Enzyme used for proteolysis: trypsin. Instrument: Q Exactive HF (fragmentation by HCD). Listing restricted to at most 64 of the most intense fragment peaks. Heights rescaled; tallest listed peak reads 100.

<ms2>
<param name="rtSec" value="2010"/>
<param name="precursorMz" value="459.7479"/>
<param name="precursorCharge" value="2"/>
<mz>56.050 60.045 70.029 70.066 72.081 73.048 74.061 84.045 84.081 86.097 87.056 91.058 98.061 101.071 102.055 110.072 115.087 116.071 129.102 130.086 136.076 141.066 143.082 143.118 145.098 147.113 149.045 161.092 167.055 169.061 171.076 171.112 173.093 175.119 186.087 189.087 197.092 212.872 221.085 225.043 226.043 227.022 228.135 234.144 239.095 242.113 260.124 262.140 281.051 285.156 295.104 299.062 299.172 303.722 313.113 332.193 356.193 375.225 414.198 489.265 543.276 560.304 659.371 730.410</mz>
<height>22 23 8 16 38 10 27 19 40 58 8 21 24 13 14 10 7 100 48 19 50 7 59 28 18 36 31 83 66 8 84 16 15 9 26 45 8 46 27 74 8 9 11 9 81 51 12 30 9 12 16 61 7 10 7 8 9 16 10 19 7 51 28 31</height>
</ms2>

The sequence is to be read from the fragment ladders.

Precursor neutral mass is 917.481 Da (m/z 459.7479, charge state 2+).

Stepping through the y ions from the C-terminus, beginning from water plus a proton (19.018):
y1 147.113: +128.095 = K
y2 262.140: +115.027 = D
y3 375.225: +113.085 = L/I
y4 489.265: +114.040 = N
y5 560.304: +71.039 = A
y6 659.371: +99.067 = V
y7 730.410: +71.039 = A
Between the last y ion and the whole peptide (MH+): 188.08 = a gap that could be G + M, or S + T

With a proton (1.007) as the starting point, the b ladder from the N-terminus reads:
b2 189.087: +188.080 = a gap that could be G + M, or S + T
b3 260.124: +71.037 = A

These singly charged ions give only part of the sequence: [188.080]AVANLDK. L is written for L/I.

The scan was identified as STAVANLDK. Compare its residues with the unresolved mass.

The gap of 188.080 is ST, calculated 188.080.
Whole peptide: calculated 917.482 Da, measured 917.481.

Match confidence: 99%
Fragment ions:
ion	m/z
b2-H2O+	171.076
a2+	161.092
L/I immonium	86.097
y5+	560.304
b3-H2O+	242.113
y1-H2O+	129.102
b2+	189.087
K-NH3 immonium	84.081
V immonium	72.081
y1+	147.113
y7+	730.410
y2+	262.140
y6+	659.371
T immonium	74.061
a1+	60.045
y4+	489.265
y1-NH3+	130.086
y3+	375.225
b3+	260.124
VAN internal	285.156
ANLD internal	414.198
AVAN internal	356.193
N immonium	87.056
ANL internal	299.172
y5-NH3+	543.276